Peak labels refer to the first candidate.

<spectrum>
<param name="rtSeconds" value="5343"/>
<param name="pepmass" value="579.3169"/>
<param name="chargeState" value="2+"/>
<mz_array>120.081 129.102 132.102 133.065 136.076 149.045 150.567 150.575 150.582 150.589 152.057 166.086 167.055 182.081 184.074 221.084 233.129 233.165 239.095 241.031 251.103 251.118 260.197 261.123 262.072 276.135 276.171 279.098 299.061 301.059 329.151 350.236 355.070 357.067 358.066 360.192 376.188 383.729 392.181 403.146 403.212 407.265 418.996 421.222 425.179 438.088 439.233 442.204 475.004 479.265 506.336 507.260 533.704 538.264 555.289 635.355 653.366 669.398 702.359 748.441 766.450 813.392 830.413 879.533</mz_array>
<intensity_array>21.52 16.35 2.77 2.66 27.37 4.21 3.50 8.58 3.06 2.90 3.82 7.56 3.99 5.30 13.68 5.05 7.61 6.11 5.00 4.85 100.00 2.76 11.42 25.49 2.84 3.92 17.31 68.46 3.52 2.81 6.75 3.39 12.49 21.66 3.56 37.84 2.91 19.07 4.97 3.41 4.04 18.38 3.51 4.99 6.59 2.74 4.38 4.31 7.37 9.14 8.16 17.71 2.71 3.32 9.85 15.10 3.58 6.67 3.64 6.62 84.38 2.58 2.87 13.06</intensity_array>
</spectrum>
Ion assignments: [(132.102, "y1 +L"), (260.197, "y2 +K"), (407.265, "y3 +F"), (506.336, "y4 +V"), (669.398, "y5 +Y"), (766.450, "y6 +P"), (383.729, "y6^2+"), (879.533, "y7 +I"), (279.098, "b2 +DY"), (392.181, "b3 +I"), (251.103, "a2"), (233.129, "internal PY-28"), (261.123, "internal PY"), (276.171, "internal FK"), (360.192, "internal PYV"), (507.260, "internal PYVF"), (635.355, "internal PYVFK"), (120.081, "Imm-F"), (136.076, "Imm-Y")]
Peptide call: DYIPYVFKL
Posterior probability: 99%
Molecular formula: C59H84N10O14
Calculated monoisotopic mass: 1156.6168 Da
Precursor mass error: +2.1 ppm
Matched intensity: 67%
Cleavages seen: 7 of 8
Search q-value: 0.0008
Organism: Homo sapiens
Measured neutral mass: 1156.619 Da

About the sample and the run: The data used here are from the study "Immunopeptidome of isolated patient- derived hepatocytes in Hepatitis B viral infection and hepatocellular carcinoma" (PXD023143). Organism: Homo sapiens. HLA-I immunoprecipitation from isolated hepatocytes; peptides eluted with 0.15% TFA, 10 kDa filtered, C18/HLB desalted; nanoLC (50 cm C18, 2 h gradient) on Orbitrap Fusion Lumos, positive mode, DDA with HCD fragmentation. The sample: extract: HLA-I bound peptides (immunoprecipitation). The peptides went into the measurement without being digested by a protease. Instrument and fragmentation method: Orbitrap Fusion Lumos, HCD.